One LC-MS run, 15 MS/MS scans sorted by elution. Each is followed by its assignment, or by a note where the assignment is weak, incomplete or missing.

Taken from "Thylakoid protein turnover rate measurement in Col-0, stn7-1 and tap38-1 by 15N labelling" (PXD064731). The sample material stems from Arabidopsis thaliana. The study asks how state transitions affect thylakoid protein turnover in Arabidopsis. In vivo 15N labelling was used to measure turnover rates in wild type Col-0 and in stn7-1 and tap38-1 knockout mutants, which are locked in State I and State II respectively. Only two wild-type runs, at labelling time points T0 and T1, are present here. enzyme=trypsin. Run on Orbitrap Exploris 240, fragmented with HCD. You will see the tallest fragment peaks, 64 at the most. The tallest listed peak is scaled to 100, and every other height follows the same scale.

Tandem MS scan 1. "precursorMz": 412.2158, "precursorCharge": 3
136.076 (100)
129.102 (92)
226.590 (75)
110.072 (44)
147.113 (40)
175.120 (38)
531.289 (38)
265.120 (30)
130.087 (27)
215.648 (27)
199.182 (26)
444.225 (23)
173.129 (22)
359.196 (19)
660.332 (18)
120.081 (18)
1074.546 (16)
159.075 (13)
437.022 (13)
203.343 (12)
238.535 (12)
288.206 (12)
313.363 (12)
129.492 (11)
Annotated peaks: -
Leading candidate: no peptide assigned

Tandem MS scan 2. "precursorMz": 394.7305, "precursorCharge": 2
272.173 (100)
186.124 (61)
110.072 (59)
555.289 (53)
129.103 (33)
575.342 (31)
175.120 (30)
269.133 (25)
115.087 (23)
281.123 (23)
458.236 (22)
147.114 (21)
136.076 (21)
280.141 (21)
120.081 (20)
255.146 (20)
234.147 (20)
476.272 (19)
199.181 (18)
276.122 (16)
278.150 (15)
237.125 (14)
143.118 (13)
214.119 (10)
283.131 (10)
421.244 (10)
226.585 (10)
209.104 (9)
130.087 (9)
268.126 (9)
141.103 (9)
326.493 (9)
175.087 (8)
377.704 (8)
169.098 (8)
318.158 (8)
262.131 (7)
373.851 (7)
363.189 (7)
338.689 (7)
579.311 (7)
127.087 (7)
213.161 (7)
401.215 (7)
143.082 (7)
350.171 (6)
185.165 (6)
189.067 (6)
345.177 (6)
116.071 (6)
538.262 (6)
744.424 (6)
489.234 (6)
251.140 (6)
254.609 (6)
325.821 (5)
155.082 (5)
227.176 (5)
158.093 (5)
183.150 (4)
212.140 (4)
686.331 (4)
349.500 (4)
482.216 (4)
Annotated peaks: y1-H2O (129.10); y1-NH3 (130.09); y1 (147.11); a2 (186.12); b2 (214.12); y2 (234.15); y3-H2O (345.18); y3 (363.19); y4 (476.27); y5 (575.34)
Leading candidate: NVVLESK - probable
Mass error: +3.1 ppm

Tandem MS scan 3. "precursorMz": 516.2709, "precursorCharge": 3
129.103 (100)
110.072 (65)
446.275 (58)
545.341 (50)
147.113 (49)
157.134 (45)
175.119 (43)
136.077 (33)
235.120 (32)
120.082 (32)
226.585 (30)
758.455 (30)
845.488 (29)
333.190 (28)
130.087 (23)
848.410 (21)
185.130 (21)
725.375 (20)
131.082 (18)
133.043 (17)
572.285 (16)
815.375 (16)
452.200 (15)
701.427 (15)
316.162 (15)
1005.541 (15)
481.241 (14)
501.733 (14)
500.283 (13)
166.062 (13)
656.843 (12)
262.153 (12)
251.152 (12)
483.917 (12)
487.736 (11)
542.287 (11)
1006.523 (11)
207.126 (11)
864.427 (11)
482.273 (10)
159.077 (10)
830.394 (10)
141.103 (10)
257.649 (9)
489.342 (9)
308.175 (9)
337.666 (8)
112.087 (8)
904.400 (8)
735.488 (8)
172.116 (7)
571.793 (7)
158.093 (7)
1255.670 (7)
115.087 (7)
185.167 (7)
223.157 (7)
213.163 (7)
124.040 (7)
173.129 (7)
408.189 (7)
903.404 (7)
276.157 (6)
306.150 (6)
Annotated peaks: -
Leading candidate: unidentified

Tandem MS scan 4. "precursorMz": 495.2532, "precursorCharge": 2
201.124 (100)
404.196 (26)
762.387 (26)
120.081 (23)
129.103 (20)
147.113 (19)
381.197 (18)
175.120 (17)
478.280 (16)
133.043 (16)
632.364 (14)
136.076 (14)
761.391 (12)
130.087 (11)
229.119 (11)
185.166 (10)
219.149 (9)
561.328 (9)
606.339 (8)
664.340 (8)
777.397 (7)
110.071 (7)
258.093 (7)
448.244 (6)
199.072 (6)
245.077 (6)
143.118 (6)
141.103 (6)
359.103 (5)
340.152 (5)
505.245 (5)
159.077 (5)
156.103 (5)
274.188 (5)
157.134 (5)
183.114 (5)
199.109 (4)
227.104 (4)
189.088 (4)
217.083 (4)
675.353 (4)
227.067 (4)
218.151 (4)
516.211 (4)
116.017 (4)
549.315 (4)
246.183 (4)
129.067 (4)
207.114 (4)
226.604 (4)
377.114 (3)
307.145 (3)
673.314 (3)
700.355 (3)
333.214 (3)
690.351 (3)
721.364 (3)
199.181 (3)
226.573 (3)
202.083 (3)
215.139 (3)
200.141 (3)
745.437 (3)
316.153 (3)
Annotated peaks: y1-H2O (129.10); y1-NH3 (130.09); y1 (147.11); a2 (201.12); b2 (229.12); y2 (246.18); y7²⁺ (381.20); PSAEM internal (516.21); y6 (664.34); y7 (761.39)
Leading candidate: DIPSAEMVK - uncertain

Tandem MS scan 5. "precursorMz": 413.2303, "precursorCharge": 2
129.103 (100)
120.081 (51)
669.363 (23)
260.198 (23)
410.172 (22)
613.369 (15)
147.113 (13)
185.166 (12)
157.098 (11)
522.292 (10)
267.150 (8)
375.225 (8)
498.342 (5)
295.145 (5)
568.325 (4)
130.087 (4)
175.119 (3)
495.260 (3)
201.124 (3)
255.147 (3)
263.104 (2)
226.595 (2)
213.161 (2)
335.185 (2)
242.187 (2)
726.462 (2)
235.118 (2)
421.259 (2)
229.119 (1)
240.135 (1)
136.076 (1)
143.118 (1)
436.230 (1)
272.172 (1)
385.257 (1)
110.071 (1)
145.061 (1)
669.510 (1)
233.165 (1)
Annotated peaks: F immonium (120.08); a2 (129.10); y1-NH3 (130.09); y1 (147.11); b2 (157.10); DI-CO internal (201.12); DI internal (229.12); y2-H2O (242.19); y2 (260.20); FD internal (263.10); FF-CO internal (267.15); FF internal (295.15); y5²⁺ (335.19); y3 (375.23); FFD internal (410.17); y4 (522.29); y5 (669.36)
Leading candidate: GVFFDIK - probable
Mass error: +3.4 ppm

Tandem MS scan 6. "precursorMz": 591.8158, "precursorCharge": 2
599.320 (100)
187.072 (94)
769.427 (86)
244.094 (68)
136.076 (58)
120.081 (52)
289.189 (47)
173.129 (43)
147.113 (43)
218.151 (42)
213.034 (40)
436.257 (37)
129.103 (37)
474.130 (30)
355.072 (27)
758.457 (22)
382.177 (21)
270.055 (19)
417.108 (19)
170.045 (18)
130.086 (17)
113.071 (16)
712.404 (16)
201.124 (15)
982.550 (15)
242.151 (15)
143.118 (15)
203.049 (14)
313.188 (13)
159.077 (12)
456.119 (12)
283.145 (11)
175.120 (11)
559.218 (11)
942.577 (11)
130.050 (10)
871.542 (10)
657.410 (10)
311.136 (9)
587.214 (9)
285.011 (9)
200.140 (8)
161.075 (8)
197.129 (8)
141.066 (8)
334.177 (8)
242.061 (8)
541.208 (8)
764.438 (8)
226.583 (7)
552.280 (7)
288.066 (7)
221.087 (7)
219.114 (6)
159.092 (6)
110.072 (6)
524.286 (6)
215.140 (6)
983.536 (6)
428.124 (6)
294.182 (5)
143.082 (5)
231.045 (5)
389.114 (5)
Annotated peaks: -
Leading candidate: no peptide assigned

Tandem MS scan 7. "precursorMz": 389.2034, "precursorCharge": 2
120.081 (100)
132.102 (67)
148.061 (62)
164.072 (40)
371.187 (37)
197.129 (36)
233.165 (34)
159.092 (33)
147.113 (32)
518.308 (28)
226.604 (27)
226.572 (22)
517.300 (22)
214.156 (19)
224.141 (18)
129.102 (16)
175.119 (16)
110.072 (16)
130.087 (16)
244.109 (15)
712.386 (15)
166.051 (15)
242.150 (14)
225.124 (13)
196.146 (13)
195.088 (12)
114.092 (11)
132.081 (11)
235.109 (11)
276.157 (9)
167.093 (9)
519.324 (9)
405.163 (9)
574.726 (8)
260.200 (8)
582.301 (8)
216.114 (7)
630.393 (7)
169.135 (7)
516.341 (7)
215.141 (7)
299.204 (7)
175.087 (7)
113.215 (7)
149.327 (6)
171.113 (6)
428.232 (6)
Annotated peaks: b2 (171.11); y1 (175.12); a3 (214.16); b3-H2O (224.14); b3 (242.15); b4 (371.19)
Leading candidate: LGAEMTR - outside chance

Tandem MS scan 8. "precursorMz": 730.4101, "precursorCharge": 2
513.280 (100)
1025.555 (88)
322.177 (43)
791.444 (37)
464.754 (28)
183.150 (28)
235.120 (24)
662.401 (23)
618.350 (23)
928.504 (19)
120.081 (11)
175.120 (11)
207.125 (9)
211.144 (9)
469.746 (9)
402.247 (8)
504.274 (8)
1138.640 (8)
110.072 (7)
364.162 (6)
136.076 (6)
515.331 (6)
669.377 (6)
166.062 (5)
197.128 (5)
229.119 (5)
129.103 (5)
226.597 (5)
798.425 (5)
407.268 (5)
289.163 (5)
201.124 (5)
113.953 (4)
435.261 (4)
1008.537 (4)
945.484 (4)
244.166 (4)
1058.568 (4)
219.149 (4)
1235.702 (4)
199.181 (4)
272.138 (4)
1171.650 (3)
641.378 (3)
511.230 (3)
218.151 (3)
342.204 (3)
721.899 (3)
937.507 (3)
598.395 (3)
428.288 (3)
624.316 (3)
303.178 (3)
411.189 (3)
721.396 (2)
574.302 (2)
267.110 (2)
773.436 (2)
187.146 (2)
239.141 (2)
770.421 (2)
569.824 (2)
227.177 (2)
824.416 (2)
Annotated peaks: -
Leading candidate: no confident match

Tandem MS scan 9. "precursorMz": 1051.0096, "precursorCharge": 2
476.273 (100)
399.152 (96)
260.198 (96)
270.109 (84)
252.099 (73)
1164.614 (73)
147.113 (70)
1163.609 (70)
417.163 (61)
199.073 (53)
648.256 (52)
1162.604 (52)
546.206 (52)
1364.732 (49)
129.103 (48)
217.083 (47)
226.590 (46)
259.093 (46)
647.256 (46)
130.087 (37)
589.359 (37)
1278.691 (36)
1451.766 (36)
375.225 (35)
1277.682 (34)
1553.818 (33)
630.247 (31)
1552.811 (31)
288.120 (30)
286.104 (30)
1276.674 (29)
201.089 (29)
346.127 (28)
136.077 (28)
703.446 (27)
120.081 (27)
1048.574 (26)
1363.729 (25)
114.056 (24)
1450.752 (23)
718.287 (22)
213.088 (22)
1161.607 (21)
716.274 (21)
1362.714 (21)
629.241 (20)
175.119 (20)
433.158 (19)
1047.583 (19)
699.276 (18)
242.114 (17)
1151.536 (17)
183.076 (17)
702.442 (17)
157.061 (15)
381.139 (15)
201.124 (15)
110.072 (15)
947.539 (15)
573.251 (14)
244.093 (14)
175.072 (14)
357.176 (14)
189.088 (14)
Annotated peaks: -
Leading candidate: no peptide assigned

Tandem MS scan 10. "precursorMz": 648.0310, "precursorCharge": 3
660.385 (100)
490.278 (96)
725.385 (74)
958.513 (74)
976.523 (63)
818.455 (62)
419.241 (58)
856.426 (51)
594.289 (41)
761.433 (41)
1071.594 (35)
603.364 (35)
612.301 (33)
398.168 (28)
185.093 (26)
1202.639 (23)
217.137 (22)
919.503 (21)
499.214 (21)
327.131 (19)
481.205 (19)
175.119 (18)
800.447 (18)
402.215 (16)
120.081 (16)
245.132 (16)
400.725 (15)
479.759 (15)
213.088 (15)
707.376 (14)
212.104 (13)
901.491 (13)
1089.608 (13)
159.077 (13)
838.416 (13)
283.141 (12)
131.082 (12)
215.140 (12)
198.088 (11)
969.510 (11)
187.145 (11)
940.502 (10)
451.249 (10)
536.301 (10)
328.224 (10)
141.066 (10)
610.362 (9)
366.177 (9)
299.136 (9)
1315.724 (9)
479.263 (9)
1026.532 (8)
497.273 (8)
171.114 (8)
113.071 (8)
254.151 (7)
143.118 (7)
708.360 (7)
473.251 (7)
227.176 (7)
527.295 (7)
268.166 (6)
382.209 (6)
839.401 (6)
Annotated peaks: -
Leading candidate: unassigned
A peptide near this m/z would explain some peaks: DPNATIIMLGTGTGIAPFR (3+, m/z 649.01): y1 (175.12); b2 (213.09); b3 (327.13); b4 (398.17); y3 (419.24); y4 (490.28); b5 (499.21); y5 (603.36); b6 (612.30); y6 (660.39); b7 (725.39); y7 (761.43); y8 (818.46); b8 (856.43); y9 (919.50); b9 (969.51); y10 (976.52); b10 (1026.53); y11 (1089.61)

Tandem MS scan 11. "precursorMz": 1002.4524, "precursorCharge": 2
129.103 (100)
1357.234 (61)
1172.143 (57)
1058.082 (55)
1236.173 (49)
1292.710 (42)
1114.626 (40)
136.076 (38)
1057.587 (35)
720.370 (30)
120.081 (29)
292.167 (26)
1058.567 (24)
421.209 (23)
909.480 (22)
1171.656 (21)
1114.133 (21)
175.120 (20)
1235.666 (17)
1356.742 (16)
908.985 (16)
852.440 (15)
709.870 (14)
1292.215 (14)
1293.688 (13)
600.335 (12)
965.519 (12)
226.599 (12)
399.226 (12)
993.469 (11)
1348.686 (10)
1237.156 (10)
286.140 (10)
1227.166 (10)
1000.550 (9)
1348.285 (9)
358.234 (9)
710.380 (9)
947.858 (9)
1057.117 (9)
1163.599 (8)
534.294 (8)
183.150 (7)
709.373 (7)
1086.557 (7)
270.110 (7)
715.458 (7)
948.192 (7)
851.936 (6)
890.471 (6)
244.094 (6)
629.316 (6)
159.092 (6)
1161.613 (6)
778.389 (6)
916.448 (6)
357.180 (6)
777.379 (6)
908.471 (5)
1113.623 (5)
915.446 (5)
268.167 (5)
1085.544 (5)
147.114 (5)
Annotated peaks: -
Leading candidate: no confident match

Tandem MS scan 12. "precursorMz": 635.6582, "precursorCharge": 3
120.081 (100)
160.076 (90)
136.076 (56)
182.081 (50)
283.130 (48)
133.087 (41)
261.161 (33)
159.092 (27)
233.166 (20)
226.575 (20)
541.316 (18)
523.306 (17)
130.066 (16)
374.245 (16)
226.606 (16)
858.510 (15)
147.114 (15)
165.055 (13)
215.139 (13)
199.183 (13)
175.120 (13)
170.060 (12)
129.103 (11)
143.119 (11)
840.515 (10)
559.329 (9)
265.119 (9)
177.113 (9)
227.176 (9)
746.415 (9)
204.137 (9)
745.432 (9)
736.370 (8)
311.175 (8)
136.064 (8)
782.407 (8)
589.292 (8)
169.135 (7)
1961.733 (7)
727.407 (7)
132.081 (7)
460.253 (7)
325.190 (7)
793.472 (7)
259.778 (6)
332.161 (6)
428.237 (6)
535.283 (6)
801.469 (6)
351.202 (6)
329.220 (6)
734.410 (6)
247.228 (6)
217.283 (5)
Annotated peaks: -
Leading candidate: unknown

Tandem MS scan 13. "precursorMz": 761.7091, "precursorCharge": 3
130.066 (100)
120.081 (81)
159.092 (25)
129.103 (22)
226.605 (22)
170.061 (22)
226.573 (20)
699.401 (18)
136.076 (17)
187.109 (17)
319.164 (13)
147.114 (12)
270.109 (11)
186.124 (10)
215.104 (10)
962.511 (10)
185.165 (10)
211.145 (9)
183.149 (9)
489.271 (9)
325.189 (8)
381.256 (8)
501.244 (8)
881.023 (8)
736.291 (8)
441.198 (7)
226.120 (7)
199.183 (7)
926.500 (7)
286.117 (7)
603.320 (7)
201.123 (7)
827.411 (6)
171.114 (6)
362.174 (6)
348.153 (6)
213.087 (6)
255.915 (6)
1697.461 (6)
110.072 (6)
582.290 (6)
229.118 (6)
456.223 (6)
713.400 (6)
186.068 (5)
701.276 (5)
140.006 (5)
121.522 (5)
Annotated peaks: -
Leading candidate: unassigned

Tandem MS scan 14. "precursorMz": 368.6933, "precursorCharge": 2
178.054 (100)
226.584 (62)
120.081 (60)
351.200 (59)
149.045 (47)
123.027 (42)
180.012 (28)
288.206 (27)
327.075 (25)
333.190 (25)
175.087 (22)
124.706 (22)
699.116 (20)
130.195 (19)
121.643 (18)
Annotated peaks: F immonium (120.08); y3 (333.19)
Leading candidate: QAGFASR - outside chance

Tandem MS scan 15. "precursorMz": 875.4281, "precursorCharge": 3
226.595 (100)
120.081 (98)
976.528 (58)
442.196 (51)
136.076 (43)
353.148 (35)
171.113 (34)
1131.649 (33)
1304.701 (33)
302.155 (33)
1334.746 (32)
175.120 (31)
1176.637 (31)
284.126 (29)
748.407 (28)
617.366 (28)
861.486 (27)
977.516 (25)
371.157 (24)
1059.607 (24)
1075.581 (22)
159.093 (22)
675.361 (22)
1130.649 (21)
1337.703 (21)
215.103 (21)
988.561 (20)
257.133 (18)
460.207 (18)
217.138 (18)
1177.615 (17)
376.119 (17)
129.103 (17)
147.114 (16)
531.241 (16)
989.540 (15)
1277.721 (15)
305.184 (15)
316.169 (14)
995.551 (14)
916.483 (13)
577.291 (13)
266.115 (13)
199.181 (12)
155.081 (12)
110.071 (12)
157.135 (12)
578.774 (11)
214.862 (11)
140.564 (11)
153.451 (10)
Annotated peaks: y1 (175.12); b2 (215.10); b3-H2O (284.13); b4-H2O (371.16); DME internal (376.12); b5-H2O (442.20); b5 (460.21); b6 (531.24); y5 (617.37); y6 (748.41); y7 (861.49); y8 (976.53); y9 (1075.58); y10 (1176.64); y11 (1304.70)
Leading candidate: (+42.01)-ATSSAASVDMEDIQTVDLMSELLR - probable
Mass error: +10.2 ppm